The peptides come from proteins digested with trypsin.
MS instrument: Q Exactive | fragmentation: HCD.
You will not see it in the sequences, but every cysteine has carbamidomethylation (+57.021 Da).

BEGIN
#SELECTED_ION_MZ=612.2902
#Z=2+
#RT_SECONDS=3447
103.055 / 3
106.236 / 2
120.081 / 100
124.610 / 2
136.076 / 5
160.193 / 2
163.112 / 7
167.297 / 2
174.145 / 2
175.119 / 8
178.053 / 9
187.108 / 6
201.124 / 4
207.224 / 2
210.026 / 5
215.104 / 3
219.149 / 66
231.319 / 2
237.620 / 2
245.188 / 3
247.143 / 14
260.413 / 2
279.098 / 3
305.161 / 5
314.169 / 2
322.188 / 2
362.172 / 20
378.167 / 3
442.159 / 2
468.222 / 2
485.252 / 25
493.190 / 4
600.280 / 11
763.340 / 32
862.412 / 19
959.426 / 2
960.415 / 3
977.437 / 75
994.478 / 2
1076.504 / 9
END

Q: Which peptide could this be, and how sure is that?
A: FVDVYDYFR
Confidence in the match: confident, 99%
Could also be: n/a

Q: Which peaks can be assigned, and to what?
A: F immonium at 120.081 | y(7) at 977.437 | a(2) at 219.149 | y(5) at 763.340 | y(3) at 485.252 | b(3) at 362.172 | y(6) at 862.412 | b(2) at 247.143 | y(4) at 600.280 | y(8) at 1076.504 | y(1) at 175.119 | internal VD-CO at 187.108 | Y immonium at 136.076 | y(2)-NH3 at 305.161 | internal DVYD at 493.190 | y(7)-NH3 at 960.415 | internal VD at 215.104 | internal YD at 279.098 | internal DVY at 378.167 | y(3)-NH3 at 468.222 | y(2) at 322.188 | internal YDY at 442.159 | internal VDV at 314.169 | y(7)-H2O at 959.426